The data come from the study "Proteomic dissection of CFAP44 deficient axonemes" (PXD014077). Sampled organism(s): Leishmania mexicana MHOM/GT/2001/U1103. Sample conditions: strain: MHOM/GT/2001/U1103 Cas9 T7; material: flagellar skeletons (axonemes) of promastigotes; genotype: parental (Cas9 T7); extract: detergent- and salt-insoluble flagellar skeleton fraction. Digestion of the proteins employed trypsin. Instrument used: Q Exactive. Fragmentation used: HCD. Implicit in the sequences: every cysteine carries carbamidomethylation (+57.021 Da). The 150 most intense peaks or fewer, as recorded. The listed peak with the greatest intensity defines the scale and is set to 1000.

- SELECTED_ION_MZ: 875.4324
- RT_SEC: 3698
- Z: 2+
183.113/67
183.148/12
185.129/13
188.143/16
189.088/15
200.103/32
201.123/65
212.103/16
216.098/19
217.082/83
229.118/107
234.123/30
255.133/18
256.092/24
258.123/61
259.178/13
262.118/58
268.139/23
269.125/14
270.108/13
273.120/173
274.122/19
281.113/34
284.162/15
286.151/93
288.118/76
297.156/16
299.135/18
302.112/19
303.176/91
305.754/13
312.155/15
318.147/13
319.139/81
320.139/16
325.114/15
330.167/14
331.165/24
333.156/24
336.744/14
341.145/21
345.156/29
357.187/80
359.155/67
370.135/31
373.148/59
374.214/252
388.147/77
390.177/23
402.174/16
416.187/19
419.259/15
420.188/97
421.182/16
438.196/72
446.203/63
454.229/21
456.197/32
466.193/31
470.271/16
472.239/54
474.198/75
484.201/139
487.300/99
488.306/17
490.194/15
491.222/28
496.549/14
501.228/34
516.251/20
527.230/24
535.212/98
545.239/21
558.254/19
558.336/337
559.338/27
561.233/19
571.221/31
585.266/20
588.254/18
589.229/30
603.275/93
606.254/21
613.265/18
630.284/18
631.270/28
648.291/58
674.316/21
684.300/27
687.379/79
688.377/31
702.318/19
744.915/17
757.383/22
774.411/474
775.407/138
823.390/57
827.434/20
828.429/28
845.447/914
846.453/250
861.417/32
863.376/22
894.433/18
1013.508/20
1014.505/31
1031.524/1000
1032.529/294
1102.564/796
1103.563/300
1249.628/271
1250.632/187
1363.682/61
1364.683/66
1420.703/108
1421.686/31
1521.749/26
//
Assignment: LDTGNFAWASEAIAQR, 99%
Modifications: none; Molecular formula: C77H116N22O25; Calculated monoisotopic mass: 1748.8482 Da; Mass error: +1.2 ppm; Explained intensity: 83%; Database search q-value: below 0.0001; Protein: 40S ribosomal protein S8 (LMXM_24_2070, E9AX53); Position in protein: 60-75; Protein's organism: Leishmania mexicana; Order taken from the database: L1-D2, Q15-R16
Peak annotations: 303.18 is y2 | 374.21 is y3 | 487.30 is y4 | 558.34 is y5 | 687.38 is y6 | 774.41 is y7 | 845.45 is y8 | 1031.52 is y9 | 1102.56 is y10 | 1249.63 is y11 | 1363.68 is y12 | 1420.70 is y13 | 1521.75 is y14 | 229.12 is b2 | 330.17 is b3 | 501.23 is b5 | 648.29 is b6 | 286.15 is y2-NH3 | 357.19 is y3-NH3 | 470.27 is y4-NH3 | 757.38 is y7-NH3 | 827.43 is y8-H2O | 828.43 is y8-NH3 | 1013.51 is y9-H2O | 1014.51 is y9-NH3 | 312.16 is b3-H2O | 484.20 is b5-NH3 | 630.28 is b6-H2O | 631.27 is b6-NH3 | 702.32 is b7-NH3 | 201.12 is a2 | 185.13 is AI internal | 189.09 is DT-CO internal | 200.10 is AQ internal | 217.08 is DT internal | 234.12 is NF-CO internal | 258.12 is AW internal | 262.12 is NF internal | 270.11 is ASE-H2O internal | 273.12 is TGN internal | 288.12 is ASE internal | 319.14 is GNF internal | 333.16 is NFA internal | 345.16 is WAS internal | 359.16 is ASEA internal | 388.15 is DTGN internal | 390.18 is GNFA internal | 420.19 is TGNF internal | 474.20 is WASE internal | 274.12 is TGN internal iso1 | 320.14 is GNF internal iso1 | 488.31 is y4 iso1 | 559.34 is y5 iso1 | 688.38 is y6 iso1 | 775.41 is y7 iso1 | 846.45 is y8 iso1 | 1032.53 is y9 iso1 | 1103.56 is y10 iso1 | 1250.63 is y11 iso1 | 1364.68 is y12 iso1